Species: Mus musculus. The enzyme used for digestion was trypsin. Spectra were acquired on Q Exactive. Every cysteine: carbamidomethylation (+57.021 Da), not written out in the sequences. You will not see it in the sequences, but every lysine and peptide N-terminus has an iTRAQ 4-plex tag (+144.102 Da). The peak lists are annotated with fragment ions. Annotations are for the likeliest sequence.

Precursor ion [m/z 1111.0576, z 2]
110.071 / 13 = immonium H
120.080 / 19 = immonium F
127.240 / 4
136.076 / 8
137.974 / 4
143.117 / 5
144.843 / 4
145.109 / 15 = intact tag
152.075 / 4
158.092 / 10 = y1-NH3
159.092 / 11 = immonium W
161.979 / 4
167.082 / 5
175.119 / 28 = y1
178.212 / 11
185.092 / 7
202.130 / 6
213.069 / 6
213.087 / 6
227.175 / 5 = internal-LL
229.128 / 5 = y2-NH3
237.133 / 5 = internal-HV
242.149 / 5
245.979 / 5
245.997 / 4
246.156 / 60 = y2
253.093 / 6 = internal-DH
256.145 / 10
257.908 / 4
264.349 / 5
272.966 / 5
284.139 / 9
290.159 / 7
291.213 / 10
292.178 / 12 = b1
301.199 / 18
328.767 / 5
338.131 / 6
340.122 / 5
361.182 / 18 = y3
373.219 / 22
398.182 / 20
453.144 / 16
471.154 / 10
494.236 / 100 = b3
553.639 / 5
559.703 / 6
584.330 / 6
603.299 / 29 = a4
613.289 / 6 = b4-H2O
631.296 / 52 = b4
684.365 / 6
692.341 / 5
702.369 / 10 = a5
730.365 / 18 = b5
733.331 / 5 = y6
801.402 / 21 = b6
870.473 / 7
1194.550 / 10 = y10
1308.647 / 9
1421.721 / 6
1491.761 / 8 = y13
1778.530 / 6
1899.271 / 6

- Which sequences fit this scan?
  * FSDHVALLSVFQAWDDAR | 99%

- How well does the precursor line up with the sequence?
  Calculated m/z 1111.0616 implies an error of -3.6 ppm.